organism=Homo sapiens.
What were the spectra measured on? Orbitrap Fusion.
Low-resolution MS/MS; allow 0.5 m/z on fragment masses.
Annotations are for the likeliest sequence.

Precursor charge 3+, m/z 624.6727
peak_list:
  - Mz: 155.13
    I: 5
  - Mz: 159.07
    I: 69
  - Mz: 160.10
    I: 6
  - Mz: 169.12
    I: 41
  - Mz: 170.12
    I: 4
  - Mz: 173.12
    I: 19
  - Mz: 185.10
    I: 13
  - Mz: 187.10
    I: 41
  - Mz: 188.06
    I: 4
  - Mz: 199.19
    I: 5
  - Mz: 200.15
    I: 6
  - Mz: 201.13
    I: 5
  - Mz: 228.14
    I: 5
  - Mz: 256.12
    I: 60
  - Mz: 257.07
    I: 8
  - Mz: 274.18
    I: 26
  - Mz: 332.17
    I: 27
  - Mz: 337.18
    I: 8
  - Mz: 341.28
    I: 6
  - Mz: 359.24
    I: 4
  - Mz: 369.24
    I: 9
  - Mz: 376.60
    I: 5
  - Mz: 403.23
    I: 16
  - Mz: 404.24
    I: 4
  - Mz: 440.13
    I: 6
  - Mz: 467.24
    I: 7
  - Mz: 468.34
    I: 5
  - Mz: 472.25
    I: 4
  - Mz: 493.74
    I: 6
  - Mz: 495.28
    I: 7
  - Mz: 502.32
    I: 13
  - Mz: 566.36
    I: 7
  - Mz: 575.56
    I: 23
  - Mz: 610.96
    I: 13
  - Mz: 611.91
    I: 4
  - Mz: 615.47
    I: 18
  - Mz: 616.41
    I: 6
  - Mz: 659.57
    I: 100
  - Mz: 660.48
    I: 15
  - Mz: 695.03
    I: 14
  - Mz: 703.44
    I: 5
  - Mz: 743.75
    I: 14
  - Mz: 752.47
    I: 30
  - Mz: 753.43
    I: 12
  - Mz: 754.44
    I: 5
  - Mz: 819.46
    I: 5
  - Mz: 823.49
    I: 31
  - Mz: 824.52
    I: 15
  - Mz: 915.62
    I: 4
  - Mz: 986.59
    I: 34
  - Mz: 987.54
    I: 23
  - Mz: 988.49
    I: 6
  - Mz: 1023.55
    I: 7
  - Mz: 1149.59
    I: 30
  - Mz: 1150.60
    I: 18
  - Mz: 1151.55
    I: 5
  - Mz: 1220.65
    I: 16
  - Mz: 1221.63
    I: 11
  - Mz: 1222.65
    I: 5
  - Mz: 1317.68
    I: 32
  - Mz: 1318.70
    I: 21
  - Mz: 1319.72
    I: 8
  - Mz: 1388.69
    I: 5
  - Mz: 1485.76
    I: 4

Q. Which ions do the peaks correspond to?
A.
a2 159.07
b2-H2O 169.12
y1 185.10
b2 187.10
b3-H2O 256.12
b3 274.18
y2 332.17
a4 359.24
b4-H2O 369.24
y3 403.23
y3+i 404.24
y8(2+) 493.74
y4 502.32
y9-H2O(2+) 566.36
y9(2+) 575.56
y10(2+) 610.96
y5 615.47
y5+i 616.41
y11(2+) 659.57
y12(2+) 695.03
y13(2+) 743.75
y6 752.47
y6+i 753.43
y7 823.49
y7+i 824.52
y8 986.59
y8+i 987.54
y9 1149.59
y9+i 1150.60
y10 1220.65
y10+i 1221.63
y11 1317.68
y11+i 1318.70
y12 1388.69
y13 1485.76

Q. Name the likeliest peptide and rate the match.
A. SVSIPAPAYYAHLVAFR[+10.0083]
Confidence: high, 99%

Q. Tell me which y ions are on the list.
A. y1, y2, y3, y4, y5, y6, y7, y8, y9, y10, y11, y12 and y13.

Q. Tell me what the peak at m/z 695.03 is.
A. For m/z 695.03, the assignment is y12(2+): the last 12 residues (APAYYAHLVAFR), charge 2+.

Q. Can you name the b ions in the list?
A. b2 and b3.